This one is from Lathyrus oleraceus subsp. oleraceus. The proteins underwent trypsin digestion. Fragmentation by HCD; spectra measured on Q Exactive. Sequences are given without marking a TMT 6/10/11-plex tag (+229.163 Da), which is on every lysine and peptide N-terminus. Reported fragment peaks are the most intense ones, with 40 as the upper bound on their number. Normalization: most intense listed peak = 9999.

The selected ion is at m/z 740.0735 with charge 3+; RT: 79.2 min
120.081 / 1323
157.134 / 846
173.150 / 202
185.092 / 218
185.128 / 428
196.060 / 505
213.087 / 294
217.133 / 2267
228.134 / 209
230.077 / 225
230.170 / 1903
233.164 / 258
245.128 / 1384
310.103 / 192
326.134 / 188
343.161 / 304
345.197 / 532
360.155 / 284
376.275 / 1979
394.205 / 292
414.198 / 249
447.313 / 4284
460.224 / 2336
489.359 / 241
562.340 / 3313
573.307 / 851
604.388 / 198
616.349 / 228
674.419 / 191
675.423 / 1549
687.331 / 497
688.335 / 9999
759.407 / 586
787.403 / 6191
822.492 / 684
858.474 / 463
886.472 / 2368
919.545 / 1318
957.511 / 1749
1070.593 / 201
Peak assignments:
120.081,immonium F
157.134,internal-AI-28
185.092,internal-DP-28
185.128,internal-AI
213.087,internal-DP
217.133,internal-PF-28
228.134,internal-IN
230.077,internal-ND
230.170,intact tag
245.128,internal-PF
343.161,internal-IND
345.197,b1
360.155,internal-DPF
376.275,y1
414.198,internal-AIND
447.313,y2
460.224,b2
562.340,y3
573.307,b3
675.423,y4
688.335,b4
759.407,a5
787.403,b5
822.492,y5
858.474,a6
886.472,b6
919.545,y6
957.511,b7
1070.593,b8
Putative peptide: DDIDVVAINDPFIDAK
Confidence: 0.99
Not ruled out: none in contention
Precursor error: +2.3 ppm
Matched intensity: 94%
Bond coverage: 14 of 15
Neutral mass: 2217.199 Da